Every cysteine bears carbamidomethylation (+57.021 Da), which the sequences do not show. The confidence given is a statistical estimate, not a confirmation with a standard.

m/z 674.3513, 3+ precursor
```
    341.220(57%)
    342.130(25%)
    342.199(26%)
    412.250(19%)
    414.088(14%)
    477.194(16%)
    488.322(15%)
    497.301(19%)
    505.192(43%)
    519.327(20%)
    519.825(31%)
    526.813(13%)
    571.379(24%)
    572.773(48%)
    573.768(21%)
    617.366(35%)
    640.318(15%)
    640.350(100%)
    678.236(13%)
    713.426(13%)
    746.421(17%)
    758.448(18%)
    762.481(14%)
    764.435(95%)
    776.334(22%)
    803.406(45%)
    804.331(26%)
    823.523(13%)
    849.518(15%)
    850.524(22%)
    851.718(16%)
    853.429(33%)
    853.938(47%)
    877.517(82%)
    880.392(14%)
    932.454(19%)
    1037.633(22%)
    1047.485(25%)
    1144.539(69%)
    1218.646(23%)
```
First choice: FKVELFLPDEYPMAPPK
Estimated probability: 99%
Precursor error: -2.9 ppm
Bonds covered: 9 of 16
Measured neutral mass: 2020.032 Da
Residues the ladder does not order: F1-L5, P12-M13, P15-K17
Ions assigned:
341.220  y3
342.130  int(PDE)
412.250  y4
505.192  int(PDEY)
572.773  y10^2
617.366  b5
640.350  y6
746.421  b6-H2O
764.435  b6
803.406  y7
877.517  b7
932.454  y8
1047.485  y9
1144.539  y10
1218.646  b10

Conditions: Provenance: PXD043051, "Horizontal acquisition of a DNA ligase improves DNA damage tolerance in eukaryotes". The sample derives from Adineta vaga. Experimental condition: material: whole animal soluble protein extract. Digest: trypsin. Measured on timsTOF Pro.